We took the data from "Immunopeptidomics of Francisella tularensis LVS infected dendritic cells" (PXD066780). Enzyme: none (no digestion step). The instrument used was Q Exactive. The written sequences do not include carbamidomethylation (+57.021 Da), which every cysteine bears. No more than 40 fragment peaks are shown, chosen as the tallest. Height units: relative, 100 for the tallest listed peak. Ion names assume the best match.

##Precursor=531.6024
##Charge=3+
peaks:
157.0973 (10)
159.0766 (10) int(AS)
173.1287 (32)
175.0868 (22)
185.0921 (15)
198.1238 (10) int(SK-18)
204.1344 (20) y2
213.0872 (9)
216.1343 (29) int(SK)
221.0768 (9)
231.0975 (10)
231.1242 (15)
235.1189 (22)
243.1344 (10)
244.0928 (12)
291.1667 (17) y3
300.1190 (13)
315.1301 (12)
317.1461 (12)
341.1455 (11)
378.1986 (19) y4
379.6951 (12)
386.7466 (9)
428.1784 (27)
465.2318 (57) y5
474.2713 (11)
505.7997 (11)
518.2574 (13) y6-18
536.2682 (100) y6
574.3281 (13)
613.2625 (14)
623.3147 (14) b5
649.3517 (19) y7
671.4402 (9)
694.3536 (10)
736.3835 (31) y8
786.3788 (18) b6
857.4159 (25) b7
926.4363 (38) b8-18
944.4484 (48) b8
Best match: KHLDEYASIASSSKG
Est. probability: 99%
Modifications: none
Chemical formula: C68H109N19O25
Error: +0.7 ppm
Explained intensity: 59%
Bonds covered: 9 of 14
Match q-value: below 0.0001
From protein: Lysophosphatidylcholine acyltransferase 2 (Lpcat2, Q8BYI6)
Organism: Mus musculus
Observed mass: 1591.785 Da
Order taken from the database: K1-E5, K14-G15